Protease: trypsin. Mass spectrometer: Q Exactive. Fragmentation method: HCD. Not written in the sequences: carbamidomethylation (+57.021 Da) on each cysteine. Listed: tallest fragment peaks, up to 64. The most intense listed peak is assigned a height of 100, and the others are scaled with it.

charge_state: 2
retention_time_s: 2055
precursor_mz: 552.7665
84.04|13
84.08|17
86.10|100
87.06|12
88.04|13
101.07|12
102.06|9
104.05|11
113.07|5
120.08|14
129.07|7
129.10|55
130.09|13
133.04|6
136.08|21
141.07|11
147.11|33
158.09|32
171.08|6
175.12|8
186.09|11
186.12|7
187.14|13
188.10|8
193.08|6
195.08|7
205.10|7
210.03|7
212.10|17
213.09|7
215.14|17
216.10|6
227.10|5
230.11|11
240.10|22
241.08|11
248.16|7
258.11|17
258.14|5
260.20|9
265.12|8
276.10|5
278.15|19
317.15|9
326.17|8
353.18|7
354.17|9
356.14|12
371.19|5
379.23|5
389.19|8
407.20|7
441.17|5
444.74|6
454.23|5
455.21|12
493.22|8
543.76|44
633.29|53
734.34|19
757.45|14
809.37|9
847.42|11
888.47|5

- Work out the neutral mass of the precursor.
  1103.518 Da [(m/z − 1.00728) × 2].

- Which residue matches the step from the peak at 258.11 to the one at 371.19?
  The distance between the peaks is 113.08, which fits the residue mass of leucine or isoleucine (L/I), 113.08.

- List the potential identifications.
  QEITPEEMK
Estimated confidence: high
Could also be: -

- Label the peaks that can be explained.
  86.10 is L/I immonium; 129.10 is y1-H2O+; 633.29 is y5+; 543.76 is prec-H2O++; 147.11 is y1+; 240.10 is b2-H2O+; 278.15 is y2+; 734.34 is y6+; 258.11 is b2+; 84.08 is K-NH3 immonium; 215.14 is IT internal; 130.09 is y1-NH3+; 187.14 is IT-CO internal; 84.04 is E-H2O immonium; 455.21 is b4-NH3+; 101.07 is a1+; 356.14 is PEE internal; 847.42 is y7+; 230.11 is a2+; 104.05 is M immonium; 241.08 is b2-NH3+; 354.17 is b3-NH3+; 102.06 is E immonium; 809.37 is b7-H2O+; 317.15 is y5++; 389.19 is y3-H2O+; 353.18 is b3-H2O+; 407.20 is y3+; 454.23 is b4-H2O+; 371.19 is b3+; 227.10 is PE internal